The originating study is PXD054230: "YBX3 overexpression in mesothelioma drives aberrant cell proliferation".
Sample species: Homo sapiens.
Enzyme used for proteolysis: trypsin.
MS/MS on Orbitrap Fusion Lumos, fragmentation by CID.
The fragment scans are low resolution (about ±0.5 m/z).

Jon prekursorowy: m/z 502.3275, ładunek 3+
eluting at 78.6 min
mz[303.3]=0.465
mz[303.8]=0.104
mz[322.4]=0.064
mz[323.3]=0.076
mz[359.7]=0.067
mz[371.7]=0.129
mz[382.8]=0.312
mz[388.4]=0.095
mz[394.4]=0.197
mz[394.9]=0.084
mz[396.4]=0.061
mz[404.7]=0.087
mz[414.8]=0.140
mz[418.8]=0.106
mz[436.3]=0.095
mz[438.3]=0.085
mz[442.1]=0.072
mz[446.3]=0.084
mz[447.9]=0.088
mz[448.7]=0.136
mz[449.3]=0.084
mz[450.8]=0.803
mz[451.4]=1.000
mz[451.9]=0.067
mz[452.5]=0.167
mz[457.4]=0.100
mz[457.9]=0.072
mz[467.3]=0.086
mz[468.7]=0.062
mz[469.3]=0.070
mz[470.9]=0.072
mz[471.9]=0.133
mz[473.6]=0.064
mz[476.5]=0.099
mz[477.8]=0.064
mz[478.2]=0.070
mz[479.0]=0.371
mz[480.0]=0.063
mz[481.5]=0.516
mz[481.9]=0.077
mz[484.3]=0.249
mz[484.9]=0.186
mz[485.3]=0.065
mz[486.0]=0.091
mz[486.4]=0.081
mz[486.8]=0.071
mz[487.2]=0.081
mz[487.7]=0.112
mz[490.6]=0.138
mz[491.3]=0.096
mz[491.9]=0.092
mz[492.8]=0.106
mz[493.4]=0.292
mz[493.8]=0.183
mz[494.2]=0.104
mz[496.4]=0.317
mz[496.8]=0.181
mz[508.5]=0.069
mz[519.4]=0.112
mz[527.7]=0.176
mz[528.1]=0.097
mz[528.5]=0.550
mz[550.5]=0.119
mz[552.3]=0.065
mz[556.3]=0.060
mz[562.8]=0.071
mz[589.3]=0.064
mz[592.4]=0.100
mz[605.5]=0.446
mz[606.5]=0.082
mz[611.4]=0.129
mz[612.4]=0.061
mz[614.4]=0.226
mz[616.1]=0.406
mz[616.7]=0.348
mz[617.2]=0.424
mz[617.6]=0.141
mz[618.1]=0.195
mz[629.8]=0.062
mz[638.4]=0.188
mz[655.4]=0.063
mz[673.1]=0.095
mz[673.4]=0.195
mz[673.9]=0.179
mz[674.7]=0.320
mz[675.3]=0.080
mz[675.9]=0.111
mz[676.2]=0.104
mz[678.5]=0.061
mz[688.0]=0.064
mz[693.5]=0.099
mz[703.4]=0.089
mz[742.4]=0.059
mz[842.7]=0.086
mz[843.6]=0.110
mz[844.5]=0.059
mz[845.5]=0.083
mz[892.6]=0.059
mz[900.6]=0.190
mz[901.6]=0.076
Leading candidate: (+304.21)-IQLQLPGK(+304.21) (95%)
Modifications: a TMTpro tag on the N-terminus and a TMTpro tag on K8 | Formula: C57[13C]14H123N13[15N]4O17 | Theoretical neutral mass: 1503.9634 Da | Cleavages seen: 4 of 7 | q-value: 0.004 | Source protein: Rho guanine nucleotide exchange factor 10 (ARHGEF10, O15013) | Position in protein: 811-818 | Observed mass: 1503.961 Da
Fragment annotation: {"y1": 451.4, "y2": 508.5, "y3": 605.5, "y3²⁺": 303.3, "b4²⁺": 394.4, "b5": 900.6, "b5²⁺": 450.8, "b7²⁺": 528.1, "parent-H2O³⁺": 496.4, "y3 isotope": 606.5, "b5 isotope": 901.6}